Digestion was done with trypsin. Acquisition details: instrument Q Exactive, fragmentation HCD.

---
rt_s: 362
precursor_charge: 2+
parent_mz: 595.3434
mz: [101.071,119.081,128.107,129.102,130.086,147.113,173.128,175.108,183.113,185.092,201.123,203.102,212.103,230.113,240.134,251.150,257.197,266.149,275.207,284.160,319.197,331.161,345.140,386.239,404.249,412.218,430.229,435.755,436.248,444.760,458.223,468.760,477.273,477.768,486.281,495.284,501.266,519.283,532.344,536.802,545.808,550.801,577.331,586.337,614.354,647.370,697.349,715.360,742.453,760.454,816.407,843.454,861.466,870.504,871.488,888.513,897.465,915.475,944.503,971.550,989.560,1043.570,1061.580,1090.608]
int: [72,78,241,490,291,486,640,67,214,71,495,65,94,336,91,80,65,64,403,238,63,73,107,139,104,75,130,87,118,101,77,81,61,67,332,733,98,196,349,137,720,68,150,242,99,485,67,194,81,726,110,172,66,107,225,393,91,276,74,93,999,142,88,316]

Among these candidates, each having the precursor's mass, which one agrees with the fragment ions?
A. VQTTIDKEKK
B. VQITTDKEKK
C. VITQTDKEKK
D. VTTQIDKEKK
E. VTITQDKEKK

Option D. A count of matched b and y ions gives 11 for A, 9 for B, 9 for C, 16 for D and 12 for E.

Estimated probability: 99%
Fragment assignments:
m/z 101.071: Imm-Q
m/z 129.102: y1-H2O+
m/z 130.086: y1-NH3+
m/z 147.113: y1+
m/z 173.128: a2+
m/z 175.108: internal-TT-CO
m/z 183.113: b2-H2O+
m/z 185.092: internal-TT-H2O
m/z 201.123: b2+
m/z 203.102: internal-TT
m/z 212.103: internal-TQ-H2O
m/z 230.113: internal-TQ
m/z 257.197: y2-H2O+
m/z 275.207: y2+
m/z 284.160: b3-H2O+
m/z 331.161: internal-TTQ
m/z 386.239: y3-H2O+
m/z 404.249: y3+
m/z 412.218: b4-H2O+
m/z 430.229: b4+
m/z 435.755: y7-H2O++
m/z 436.248: y7-NH3++
m/z 444.760: y7++
m/z 458.223: internal-TQID
m/z 486.281: y8-H2O++
m/z 495.284: y8++
m/z 501.266: internal-DKEK
m/z 532.344: y4+
m/z 536.802: y9-H2O++
m/z 545.808: y9++
m/z 586.337: precursor-H2O++
m/z 647.370: y5+
m/z 760.454: y6+
m/z 870.504: y7-H2O+
m/z 871.488: y7-NH3+
m/z 888.513: y7+
m/z 897.465: b8-H2O+
m/z 915.475: b8+
m/z 971.550: y8-H2O+
m/z 989.560: y8+
m/z 1043.570: b9+
m/z 1090.608: y9+